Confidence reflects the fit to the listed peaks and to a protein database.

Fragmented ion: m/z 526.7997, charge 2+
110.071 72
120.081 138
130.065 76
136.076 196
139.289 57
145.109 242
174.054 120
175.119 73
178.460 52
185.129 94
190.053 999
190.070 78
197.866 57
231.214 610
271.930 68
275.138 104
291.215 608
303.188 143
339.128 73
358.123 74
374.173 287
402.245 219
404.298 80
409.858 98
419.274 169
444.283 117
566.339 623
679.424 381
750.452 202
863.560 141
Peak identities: 291.215: y1 +K(+144.10) | 419.274: y2 +Q | 566.339: y3 +F | 679.424: y4 +I | 750.452: y5 +A | 190.053: b1 +(+42.01)-M(+15.99) | 374.173: b3 +LA | 402.245: y2-NH3 | 275.138: a2 | 185.129: internal-LA | 120.081: Imm-F | 145.109: cleaved tag
What it could be: {"(+42.01)-M(+15.99)LAIFQK(+144.10)": "99%"}
Chemical formula: C46[13C]3H81N10[15N]O12S; Calculated mass: 1051.5858 Da; Mass error: -0.9 ppm; Share of listed intensity explained: 65%; Backbone bonds with an ion: 6 of 6; Precursor neutral mass: 1051.585 Da

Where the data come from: The study covers Triticum aestivum and Triticum turgidum subsp. durum. Amylase/trypsin inhibitors (ATIs) were silenced in common wheat (Bobwhite, by RNAi) and durum wheat (Svevo, by CRISPR-Cas9 editing), and controls and silenced lines were compared by several LC-MS/MS quantitation approaches. In this iTRAQ dataset each durum or common wheat repetition combined the control cultivar (two channels) and one silenced line (two channels) in a 4-plex, fractionated into 12 high-pH fractions. Protein digestion was performed with trypsin. Run on Q Exactive HF.